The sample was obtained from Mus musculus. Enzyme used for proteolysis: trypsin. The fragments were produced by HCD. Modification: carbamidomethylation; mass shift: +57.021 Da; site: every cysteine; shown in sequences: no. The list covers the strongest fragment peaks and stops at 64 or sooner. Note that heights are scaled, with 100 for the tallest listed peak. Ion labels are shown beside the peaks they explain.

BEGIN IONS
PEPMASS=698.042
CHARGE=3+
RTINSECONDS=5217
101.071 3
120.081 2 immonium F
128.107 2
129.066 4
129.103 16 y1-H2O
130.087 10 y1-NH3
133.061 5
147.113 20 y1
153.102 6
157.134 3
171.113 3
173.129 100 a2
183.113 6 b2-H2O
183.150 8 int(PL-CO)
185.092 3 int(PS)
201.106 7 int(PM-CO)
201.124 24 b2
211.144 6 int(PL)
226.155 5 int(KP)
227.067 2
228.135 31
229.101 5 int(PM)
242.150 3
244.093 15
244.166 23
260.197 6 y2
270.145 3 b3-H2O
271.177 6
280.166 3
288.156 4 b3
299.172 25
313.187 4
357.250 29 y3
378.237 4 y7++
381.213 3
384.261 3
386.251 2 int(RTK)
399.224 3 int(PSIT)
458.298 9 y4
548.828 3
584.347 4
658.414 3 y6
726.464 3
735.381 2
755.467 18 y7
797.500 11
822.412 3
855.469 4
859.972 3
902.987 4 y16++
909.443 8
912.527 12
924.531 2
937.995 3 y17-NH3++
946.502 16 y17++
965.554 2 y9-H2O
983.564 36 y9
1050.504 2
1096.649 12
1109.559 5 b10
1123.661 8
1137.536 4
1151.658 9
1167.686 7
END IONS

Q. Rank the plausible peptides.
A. SLSSSFDRTKPMPSITPLK (99%)
Probably co-isolated: GAVAIADAVRGGLPK (2+), giving 129.066 -> b2; 228.135 -> b3; 244.166 -> y2; 299.172 -> b4; 726.464 -> y7; 797.500 -> y8; 912.527 -> y9; 924.531 -> b10; 1096.649 -> y11; 1151.658 -> b13; 1167.686 -> y12